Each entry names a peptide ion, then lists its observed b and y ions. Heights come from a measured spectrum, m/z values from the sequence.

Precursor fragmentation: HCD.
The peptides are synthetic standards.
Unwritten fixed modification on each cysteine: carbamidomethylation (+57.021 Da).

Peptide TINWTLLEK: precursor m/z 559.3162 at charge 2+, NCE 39
147.113; 364 y(1)
215.139; 999 b(2)
276.155; 396 y(2)
329.182; 118 b(3)
389.239; 549 y(3)
502.324; 341 y(4)
515.261; 140 b(4)
603.371; 511 y(5)
789.451; 242 y(6)
903.493; 535 y(7)

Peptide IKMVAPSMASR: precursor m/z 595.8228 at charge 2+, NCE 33
175.119; 81 y(1)
242.186; 218 b(2)
262.151; 15 y(2)
324.660; 21 y(6)^2
333.188; 7 y(3)
360.179; 9 y(7)^2
373.227; 162 b(3)
464.229; 12 y(4)
472.295; 38 b(4)
539.281; 235 y(10)^2
543.332; 51 b(5)
551.261; 24 y(5)
648.313; 607 y(6)
719.350; 528 y(7)
818.419; 489 y(8)
929.495; 7 b(9)
949.459; 999 y(9)
1077.554; 23 y(10)

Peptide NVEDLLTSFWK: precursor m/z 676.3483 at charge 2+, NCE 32
147.113; 113 y(1)
214.119; 468 b(2)
333.192; 312 y(2)
343.161; 121 b(3)
458.188; 89 b(4)
480.261; 142 y(3)
567.293; 190 y(4)
571.272; 29 b(5)
668.340; 314 y(5)
781.424; 272 y(6)
894.508; 234 y(7)
1009.535; 385 y(8)
1138.578; 999 y(9)

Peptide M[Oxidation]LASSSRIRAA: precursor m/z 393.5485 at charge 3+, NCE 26
161.092; 6 y(2)
261.127; 35 b(2)
317.193; 7 y(3)
332.164; 15 b(3)
337.209; 36 y(6)^2
380.725; 90 y(7)^2
424.241; 301 y(8)^2
430.277; 17 y(4)
459.759; 999 y(9)^2
516.301; 331 y(10)^2

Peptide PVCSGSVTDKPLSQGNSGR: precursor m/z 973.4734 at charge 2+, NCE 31
197.128; 150 b(2)
357.159; 305 b(3)
490.237; 151 y(5)
588.245; 223 b(6)
618.295; 98 y(6)
687.313; 143 b(7)
705.327; 191 y(7)
788.361; 110 b(8)
875.413; 824 y(17)^2
903.388; 168 b(9)
915.464; 999 y(9)
1031.483; 205 b(10)
1043.559; 526 y(10)
1158.586; 189 y(11)
1259.634; 467 y(12)
1358.702; 154 y(13)
1502.756; 145 y(15)
1589.788; 175 y(16)

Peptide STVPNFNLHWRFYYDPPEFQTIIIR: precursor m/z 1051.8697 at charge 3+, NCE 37
175.119; 151 y(1)
189.087; 139 b(2)
401.287; 28 y(3)
514.371; 38 y(4)
558.824; 53 y(9)^2
607.351; 121 y(10)^2
615.419; 64 y(5)
743.477; 55 y(6)
890.546; 155 y(7)
1019.588; 58 y(8)
1116.641; 139 y(9)
1213.694; 999 y(10)
1328.721; 51 y(11)

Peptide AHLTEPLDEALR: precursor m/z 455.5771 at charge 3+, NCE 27
175.119; 96 y(1)
209.103; 104 b(2)
276.642; 16 b(5)^2
288.203; 59 y(2)
302.158; 54 y(5)^2
322.187; 108 b(3)
325.169; 99 b(6)^2
358.701; 5 y(6)^2
359.240; 192 y(3)
381.711; 9 b(7)^2
407.227; 101 y(7)^2
423.235; 67 b(4)
439.224; 7 b(8)^2
488.283; 293 y(4)
552.278; 618 b(5)
603.310; 999 y(5)
649.330; 137 b(6)
716.394; 102 y(6)
762.414; 29 b(7)
813.446; 32 y(7)
877.441; 17 b(8)
1006.484; 4 b(9)

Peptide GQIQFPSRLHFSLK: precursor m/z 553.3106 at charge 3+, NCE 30
147.113; 115 y(1)
186.087; 999 b(2)
260.197; 75 y(2)
299.171; 123 b(3)
347.229; 102 y(3)
427.230; 14 b(4)
450.774; 7 y(7)^2
494.290; 106 y(8)^2
494.297; 106 y(4)
542.817; 609 y(9)^2
574.298; 13 b(5)
582.817; 9 b(10)^2
616.351; 730 y(10)^2
631.356; 29 y(5)
680.380; 739 y(11)^2
699.867; 10 b(12)^2
736.922; 915 y(12)^2
744.440; 14 y(6)
987.573; 10 y(8)
1084.626; 113 y(9)
1231.695; 40 y(10)

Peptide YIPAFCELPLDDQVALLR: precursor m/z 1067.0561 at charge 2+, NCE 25
175.119; 21 y(1)
277.155; 34 b(2)
288.203; 20 y(2)
374.207; 9 b(3)
401.287; 18 y(3)
445.245; 14 b(4)
472.324; 25 y(4)
570.325; 4 y(10)^2
571.393; 8 y(5)
592.313; 26 b(5)
626.867; 3 y(11)^2
699.451; 21 y(6)
752.344; 15 b(6)
771.403; 5 y(13)^2
814.478; 31 y(7)
844.937; 24 y(14)^2
880.456; 2 y(15)^2
881.386; 59 b(7)
928.982; 999 y(16)^2
985.524; 12 y(17)^2
994.470; 66 b(8)
1042.589; 12 y(9)
1091.523; 2 b(9)
1139.642; 463 y(10)
1204.607; 2 b(10)
1252.726; 71 y(11)
1319.634; 1 b(11)
1381.769; 42 y(12)
1434.661; 1 b(12)
1541.799; 66 y(13)
1562.720; 1 b(13)
1661.788; 2 b(14)
1688.868; 30 y(14)
1732.825; 1 b(15)
1759.905; 9 y(15)
1845.909; 2 b(16)
1856.958; 27 y(16)
1958.993; 2 b(17)

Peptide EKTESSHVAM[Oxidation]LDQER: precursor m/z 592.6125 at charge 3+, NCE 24
175.119; 32 y(1)
258.145; 59 b(2)
359.193; 14 b(3)
400.183; 72 b(7)^2
404.187; 11 y(6)^2
432.220; 75 y(3)
439.705; 64 y(7)^2
449.717; 96 b(8)^2
485.235; 69 b(9)^2
488.235; 11 b(4)
489.240; 54 y(8)^2
547.247; 105 y(4)
557.769; 52 y(9)^2
558.753; 73 b(10)^2
575.267; 42 b(5)
601.285; 59 y(10)^2
615.295; 14 b(11)^2
644.801; 169 y(11)^2
660.331; 123 y(5)
672.809; 36 b(12)^2
709.322; 154 y(12)^2
759.846; 999 y(13)^2
799.358; 48 b(7)
801.359; 13 b(14)^2
807.367; 126 y(6)
878.404; 258 y(7)
977.472; 52 y(8)

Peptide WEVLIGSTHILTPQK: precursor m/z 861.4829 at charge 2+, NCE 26
147.113; 91 y(1)
275.171; 171 y(2)
316.129; 480 b(2)
372.224; 633 y(3)
415.198; 528 b(3)
473.272; 293 y(4)
528.282; 441 b(4)
586.356; 92 y(5)
597.846; 30 y(11)^2
641.366; 198 b(5)
654.388; 231 y(12)^2
698.387; 27 b(6)
699.440; 36 y(6)
703.922; 350 y(13)^2
768.443; 29 y(14)^2
836.499; 100 y(7)
937.547; 106 y(8)
1023.526; 23 b(9)
1024.579; 179 y(9)
1081.600; 999 y(10)
1136.610; 68 b(10)
1194.684; 442 y(11)
1249.694; 116 b(11)
1307.768; 214 y(12)
1350.742; 217 b(12)
1406.837; 35 y(13)

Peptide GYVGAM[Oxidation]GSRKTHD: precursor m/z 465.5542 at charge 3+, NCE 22
221.092; 232 b(2)
271.104; 4 y(2)
320.160; 67 b(3)
377.182; 9 b(4)
474.222; 15 y(8)^2
509.740; 60 y(9)^2
538.251; 954 y(10)^2
587.785; 999 y(11)^2
631.309; 5 b(12)^2